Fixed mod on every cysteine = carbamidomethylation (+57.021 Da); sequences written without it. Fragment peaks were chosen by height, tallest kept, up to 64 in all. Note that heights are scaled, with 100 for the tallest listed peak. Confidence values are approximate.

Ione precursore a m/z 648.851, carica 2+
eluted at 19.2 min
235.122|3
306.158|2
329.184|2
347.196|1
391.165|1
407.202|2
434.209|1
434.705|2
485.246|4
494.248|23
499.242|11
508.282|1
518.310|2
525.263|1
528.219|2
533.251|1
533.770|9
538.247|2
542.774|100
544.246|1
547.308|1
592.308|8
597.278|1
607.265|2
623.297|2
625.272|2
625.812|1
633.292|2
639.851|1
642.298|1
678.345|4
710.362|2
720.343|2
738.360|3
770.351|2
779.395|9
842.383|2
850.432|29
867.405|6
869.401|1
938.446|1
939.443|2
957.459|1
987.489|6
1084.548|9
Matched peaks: 347.196 (y3); 547.308 (y5); 678.345 (y6); 779.395 (y7); 850.432 (y8); 987.489 (y9); 494.248 (y9++); 1084.548 (y10); 542.774 (y10++); 592.308 (y11++); 518.310 (b5); 329.184 (y3-H2O); 485.246 (y9-H2O++); 533.770 (y10-H2O++); 639.851 (precursor-H2O++); 391.165 (internal ATMS); 407.202 (internal PHAT); 538.247 (internal PHATM); 625.272 (internal PHATMS)
Likeliest peptide: IVPHATMSIEAK
Probability correct: 70%
Alternatives: LVPHATMSIEAK (30%)
The I/L forms fit the peaks equally well.
Observed mass: 1295.687 Da

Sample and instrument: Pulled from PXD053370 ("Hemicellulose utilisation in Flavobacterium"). Species sampled: Flavobacterium sp. F52. Sample details: strain: DSM2064 (UW101); material: whole cells; medium: minimal A medium with xyloglucan. Digest: trypsin. Analysis was carried out on Orbitrap Fusion.